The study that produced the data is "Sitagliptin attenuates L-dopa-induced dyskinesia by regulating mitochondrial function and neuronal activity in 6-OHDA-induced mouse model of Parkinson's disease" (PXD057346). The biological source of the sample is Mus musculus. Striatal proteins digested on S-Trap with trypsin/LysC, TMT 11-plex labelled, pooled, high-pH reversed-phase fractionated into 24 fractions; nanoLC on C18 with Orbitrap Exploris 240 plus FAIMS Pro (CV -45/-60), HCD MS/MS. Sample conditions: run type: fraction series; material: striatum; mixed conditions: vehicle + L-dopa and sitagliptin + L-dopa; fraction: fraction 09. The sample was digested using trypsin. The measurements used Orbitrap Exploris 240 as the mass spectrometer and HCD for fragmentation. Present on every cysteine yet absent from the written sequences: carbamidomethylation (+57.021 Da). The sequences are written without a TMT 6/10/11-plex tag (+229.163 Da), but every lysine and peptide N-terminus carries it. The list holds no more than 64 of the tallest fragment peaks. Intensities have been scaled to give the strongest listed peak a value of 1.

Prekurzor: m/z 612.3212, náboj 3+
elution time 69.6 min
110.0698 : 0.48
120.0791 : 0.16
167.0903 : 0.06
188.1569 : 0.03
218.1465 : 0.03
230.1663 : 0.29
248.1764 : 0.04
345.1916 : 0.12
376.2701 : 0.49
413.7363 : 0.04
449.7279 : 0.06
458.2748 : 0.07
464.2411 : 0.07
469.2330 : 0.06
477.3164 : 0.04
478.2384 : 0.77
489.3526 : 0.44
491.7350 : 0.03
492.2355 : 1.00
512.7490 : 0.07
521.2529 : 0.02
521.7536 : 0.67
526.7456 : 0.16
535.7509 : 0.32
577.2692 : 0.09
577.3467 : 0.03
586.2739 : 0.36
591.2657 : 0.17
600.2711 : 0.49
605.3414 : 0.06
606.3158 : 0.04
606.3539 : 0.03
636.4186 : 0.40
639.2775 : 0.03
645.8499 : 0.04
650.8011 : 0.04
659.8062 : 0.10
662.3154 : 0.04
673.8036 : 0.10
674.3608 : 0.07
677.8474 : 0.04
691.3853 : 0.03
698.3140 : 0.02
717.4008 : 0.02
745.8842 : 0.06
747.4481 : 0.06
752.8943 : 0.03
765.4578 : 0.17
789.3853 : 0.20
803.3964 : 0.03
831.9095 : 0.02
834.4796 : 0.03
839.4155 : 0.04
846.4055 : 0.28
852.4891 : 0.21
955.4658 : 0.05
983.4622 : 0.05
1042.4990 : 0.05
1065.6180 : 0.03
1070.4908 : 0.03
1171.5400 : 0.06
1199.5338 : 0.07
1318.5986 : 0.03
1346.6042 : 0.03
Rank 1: DLFS(-h2o)DGHSEFLK
ID confidence: leaning
Lower-ranked matches: DLFSD(-h2o)GHSEFLK [doubtful]
Precursor neutral mass: 1833.942 Da
Ions assigned (first sequence):
110.0698 : 0.48 "imm(H)"
120.0791 : 0.16 "imm(F)"
167.0903 : 0.06 "n/a"
188.1569 : 0.03 "n/a"
218.1465 : 0.03 "n/a"
230.1663 : 0.29 "cleaved tag"
248.1764 : 0.04 "n/a"
345.1916 : 0.12 "b1+"
376.2701 : 0.49 "y1+"
413.7363 : 0.04 "n/a"
449.7279 : 0.06 "n/a"
458.2748 : 0.07 "b2+"
464.2411 : 0.07 "n/a"
469.2330 : 0.06 "n/a"
477.3164 : 0.04 "n/a"
478.2384 : 0.77 "n/a"
489.3526 : 0.44 "y2+"
491.7350 : 0.03 "n/a"
492.2355 : 1.00 "b7++"
512.7490 : 0.07 "n/a"
521.2529 : 0.02 "n/a"
521.7536 : 0.67 "n/a"
526.7456 : 0.16 "b8-H2O++"
535.7509 : 0.32 "b8++"
577.2692 : 0.09 "n/a"
577.3467 : 0.03 "a3+"
586.2739 : 0.36 "n/a"
591.2657 : 0.17 "b9-H2O++"
600.2711 : 0.49 "b9++"
605.3414 : 0.06 "b3+"
606.3158 : 0.04 "p-H2O+++"
606.3539 : 0.03 "n/a"
636.4186 : 0.40 "y3+"
639.2775 : 0.03 "n/a"
645.8499 : 0.04 "n/a"
650.8011 : 0.04 "n/a"
659.8062 : 0.10 "n/a"
662.3154 : 0.04 "n/a"
673.8036 : 0.10 "b10++"
674.3608 : 0.07 "b4+"
677.8474 : 0.04 "n/a"
691.3853 : 0.03 "n/a"
698.3140 : 0.02 "n/a"
717.4008 : 0.02 "n/a"
745.8842 : 0.06 "y11++"
747.4481 : 0.06 "y4-H2O+"
752.8943 : 0.03 "n/a"
765.4578 : 0.17 "y4+"
789.3853 : 0.20 "b5+"
803.3964 : 0.03 "n/a"
831.9095 : 0.02 "n/a"
834.4796 : 0.03 "y5-H2O+"
839.4155 : 0.04 "n/a"
846.4055 : 0.28 "b6+"
852.4891 : 0.21 "y5+"
955.4658 : 0.05 "a7+"
983.4622 : 0.05 "b7+"
1042.4990 : 0.05 "a8+"
1065.6180 : 0.03 "n/a"
1070.4908 : 0.03 "b8+"
1171.5400 : 0.06 "a9+"
1199.5338 : 0.07 "b9+"
1318.5986 : 0.03 "a10+"
1346.6042 : 0.03 "b10+"